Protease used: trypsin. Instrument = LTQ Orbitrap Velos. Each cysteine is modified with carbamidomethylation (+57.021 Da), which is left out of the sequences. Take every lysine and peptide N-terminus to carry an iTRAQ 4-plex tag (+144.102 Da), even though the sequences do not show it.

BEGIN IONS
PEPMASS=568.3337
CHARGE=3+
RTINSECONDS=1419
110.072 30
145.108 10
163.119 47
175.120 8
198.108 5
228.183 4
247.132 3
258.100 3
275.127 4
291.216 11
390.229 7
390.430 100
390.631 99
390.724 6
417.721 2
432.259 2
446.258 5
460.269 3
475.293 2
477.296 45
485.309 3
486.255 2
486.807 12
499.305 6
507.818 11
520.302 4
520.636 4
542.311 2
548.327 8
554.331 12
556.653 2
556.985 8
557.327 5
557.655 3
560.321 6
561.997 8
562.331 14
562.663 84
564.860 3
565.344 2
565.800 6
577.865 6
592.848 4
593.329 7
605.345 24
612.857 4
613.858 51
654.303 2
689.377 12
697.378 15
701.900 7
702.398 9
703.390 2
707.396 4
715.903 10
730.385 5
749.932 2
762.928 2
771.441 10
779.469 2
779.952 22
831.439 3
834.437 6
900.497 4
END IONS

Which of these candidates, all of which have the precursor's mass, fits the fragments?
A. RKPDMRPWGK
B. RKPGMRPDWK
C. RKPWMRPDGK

RKPGMRPDWK, choice B. b and y ions with a match: 3 for A, 7 for B and 4 for C.

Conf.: 0.98
Annotated peaks: prec-NH3^3 (562.663), b8^2 (613.858), y2 (477.296), b8-NH3^2 (605.345), prec-H2O^3 (562.331), y4 (689.377), b6^2 (507.818), y1 (291.216), whole tag (145.108), y9^2 13C (702.398), y9^2 (701.900), y8^2 (565.800), b6-NH3^2 (499.305), y2-NH3 (460.269), int PGMRPD (654.303)